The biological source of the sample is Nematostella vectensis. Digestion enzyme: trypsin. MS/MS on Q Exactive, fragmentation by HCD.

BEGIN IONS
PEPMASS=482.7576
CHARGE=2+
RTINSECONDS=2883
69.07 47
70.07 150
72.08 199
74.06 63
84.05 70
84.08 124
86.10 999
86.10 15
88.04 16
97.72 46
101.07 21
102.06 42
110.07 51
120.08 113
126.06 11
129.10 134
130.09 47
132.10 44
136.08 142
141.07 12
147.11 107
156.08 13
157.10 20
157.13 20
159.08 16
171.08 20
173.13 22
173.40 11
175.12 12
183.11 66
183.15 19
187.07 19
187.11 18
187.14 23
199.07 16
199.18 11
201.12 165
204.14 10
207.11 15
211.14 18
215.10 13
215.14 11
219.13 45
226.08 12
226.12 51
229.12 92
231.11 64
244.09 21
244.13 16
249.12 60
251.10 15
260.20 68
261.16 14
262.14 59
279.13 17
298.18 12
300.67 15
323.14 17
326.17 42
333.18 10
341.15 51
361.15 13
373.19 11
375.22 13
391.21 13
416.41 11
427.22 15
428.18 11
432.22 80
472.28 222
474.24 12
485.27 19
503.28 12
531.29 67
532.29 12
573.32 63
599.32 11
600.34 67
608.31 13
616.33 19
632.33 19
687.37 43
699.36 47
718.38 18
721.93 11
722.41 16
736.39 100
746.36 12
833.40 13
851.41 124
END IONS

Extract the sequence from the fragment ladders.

The precursor sits at m/z 482.7576 with charge 2+, so the neutral mass is 963.501 Da.

y ions read from the C-terminal end; the starting point is water plus a proton (19.018):
y1 147.11: +128.09 = K
y2 262.14: +115.03 = D
y3 375.22: +113.08 = L/I
y4 472.28: +97.06 = P
y5 573.32: +101.04 = T
y6 736.39: +163.07 = Y
y7 851.41: +115.02 = D
MH+ - last y ion: 113.10 = L/I

The matched peptide reads IDYTPIDK and has a calculated mass of 963.491 Da. The ladders do not distinguish L from I.

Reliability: 0.99
Peaks accounted for:
imm(P) 70.07
imm(T) 74.06
imm(K-NH3) 84.08
imm(L/I) 86.10
imm(D) 88.04
y1-H2O 129.10
y1-NH3 130.09
imm(Y) 136.08
y1 147.11
internal PI-CO 183.15
a2 201.12
internal PI 211.14
b2 229.12
y2-H2O 244.13
y2 262.14
internal PID 326.17
y3 375.22
internal TPID 427.22
y4 472.28
parent-NH3 2+ 474.24
y5 573.32
y6-H2O 718.38
y6 736.39
y7-H2O 833.40
y7 851.41